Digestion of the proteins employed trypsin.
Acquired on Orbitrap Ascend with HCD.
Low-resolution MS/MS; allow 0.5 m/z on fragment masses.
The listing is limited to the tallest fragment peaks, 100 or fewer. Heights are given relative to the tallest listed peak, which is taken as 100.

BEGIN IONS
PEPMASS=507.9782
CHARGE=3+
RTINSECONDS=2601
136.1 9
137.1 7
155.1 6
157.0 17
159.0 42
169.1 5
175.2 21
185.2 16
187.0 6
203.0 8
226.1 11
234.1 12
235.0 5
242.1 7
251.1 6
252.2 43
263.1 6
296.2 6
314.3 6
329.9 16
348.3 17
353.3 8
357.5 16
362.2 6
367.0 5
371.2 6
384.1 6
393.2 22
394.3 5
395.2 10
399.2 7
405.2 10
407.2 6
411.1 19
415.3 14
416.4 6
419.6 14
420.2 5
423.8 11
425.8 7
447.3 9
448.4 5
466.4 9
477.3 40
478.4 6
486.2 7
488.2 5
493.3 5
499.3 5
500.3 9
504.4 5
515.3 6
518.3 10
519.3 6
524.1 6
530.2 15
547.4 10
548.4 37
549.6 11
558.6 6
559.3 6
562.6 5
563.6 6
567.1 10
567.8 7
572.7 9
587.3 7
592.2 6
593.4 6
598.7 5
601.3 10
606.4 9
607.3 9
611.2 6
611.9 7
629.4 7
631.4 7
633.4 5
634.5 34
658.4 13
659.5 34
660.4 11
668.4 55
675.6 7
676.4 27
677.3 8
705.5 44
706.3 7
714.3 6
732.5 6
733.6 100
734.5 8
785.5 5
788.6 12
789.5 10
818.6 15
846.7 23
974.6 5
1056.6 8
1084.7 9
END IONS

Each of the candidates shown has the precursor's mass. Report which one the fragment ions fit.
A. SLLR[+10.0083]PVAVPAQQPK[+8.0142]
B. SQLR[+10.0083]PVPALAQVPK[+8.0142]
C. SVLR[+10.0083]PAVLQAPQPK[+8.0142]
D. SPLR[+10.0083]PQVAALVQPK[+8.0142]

Answer: C, SVLR[+10.0083]PAVLQAPQPK[+8.0142]. b and y ions matched in the spectrum: 6 for A, 7 for B, 21 for C and 8 for D.

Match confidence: confident
Peak identities: [(155.1, "y1"), (252.2, "y2"), (477.3, "y4"), (548.4, "y5"), (676.4, "y6"), (395.2, "y7^2"), (1056.6, "y10"), (611.9, "y11^2"), (668.4, "y12^2"), (466.4, "b4"), (634.5, "b6"), (733.6, "b7"), (846.7, "b8"), (423.8, "b8^2"), (974.6, "b9"), (658.4, "y6-H2O"), (169.1, "b2-H2O"), (159.0, "a2"), (606.4, "a6"), (478.4, "y4 13C"), (677.3, "y6 13C"), (734.5, "b7 13C")]